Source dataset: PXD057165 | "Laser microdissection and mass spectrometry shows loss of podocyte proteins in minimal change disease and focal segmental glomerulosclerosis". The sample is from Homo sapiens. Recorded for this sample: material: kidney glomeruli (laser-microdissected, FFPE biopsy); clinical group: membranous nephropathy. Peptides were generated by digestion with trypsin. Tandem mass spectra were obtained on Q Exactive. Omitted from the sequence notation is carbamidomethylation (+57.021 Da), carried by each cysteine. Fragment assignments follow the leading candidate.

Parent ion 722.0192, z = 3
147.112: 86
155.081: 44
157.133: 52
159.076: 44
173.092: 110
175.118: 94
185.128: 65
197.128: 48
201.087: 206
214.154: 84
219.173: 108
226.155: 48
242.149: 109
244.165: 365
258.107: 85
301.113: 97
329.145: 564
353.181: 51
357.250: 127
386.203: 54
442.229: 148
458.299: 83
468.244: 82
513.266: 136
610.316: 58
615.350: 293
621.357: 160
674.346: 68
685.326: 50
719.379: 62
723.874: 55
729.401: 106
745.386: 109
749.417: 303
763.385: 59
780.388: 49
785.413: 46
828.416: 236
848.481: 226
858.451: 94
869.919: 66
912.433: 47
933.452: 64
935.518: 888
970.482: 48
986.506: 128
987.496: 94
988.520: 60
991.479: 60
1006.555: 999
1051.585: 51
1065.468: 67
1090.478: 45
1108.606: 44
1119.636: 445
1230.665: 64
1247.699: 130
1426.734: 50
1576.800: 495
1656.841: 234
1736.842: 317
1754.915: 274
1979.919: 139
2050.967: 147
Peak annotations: no assignments
Best hit: no peptide assigned